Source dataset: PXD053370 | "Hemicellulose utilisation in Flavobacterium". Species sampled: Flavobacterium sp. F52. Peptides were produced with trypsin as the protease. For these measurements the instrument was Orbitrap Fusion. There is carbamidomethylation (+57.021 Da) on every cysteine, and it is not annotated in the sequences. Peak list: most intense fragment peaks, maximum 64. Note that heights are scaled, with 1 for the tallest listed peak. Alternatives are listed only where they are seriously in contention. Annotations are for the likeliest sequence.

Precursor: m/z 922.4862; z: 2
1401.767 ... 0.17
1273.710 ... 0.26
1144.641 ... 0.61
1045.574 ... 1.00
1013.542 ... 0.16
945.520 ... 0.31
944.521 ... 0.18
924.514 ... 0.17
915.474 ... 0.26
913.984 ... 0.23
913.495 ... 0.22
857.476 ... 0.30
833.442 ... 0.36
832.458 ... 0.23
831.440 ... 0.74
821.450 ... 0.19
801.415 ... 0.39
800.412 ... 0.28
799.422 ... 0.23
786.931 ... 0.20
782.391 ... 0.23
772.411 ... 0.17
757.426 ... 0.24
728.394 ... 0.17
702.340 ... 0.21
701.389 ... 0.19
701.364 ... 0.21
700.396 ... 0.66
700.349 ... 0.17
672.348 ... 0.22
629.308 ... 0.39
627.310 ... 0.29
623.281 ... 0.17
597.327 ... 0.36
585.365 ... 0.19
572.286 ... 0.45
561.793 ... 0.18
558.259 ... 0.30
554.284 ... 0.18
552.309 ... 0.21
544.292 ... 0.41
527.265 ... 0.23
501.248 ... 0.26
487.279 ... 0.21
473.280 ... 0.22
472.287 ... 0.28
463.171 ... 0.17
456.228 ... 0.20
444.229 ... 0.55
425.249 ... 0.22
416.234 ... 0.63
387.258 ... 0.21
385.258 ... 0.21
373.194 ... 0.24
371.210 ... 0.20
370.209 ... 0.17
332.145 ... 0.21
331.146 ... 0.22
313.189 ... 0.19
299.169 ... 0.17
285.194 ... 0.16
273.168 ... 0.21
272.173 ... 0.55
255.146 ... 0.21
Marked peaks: 255.15 -> y2-NH3 | 272.17 -> y2 | 299.17 -> AQV internal | 313.19 -> AAGL internal | 331.15 -> b4 | 370.21 -> LGAQ internal | 385.26 -> y3 | 416.23 -> a5 | 444.23 -> b5 | 472.29 -> y4 | 501.25 -> b6 | 544.29 -> a7 | 554.28 -> b7-H2O | 572.29 -> b7 | 585.37 -> y5 | 672.35 -> a8 | 700.35 -> b8 | 700.40 -> y6 | 757.43 -> y14++ | 782.39 -> b9-NH3 | 799.42 -> b9 | 821.45 -> y16++ | 831.44 -> y7 | 913.50 -> prec-H2O++ | 913.98 -> prec-NH3++ | 944.52 -> y8 | 1013.54 -> b11 | 1045.57 -> y9 | 1144.64 -> y10
Peptide: MAAGLGAQVTIMDLSLPR (near certain, 99%)
Mods: none | Molecular formula: C79H138N22O24S2 | Bond coverage: 14 of 17 | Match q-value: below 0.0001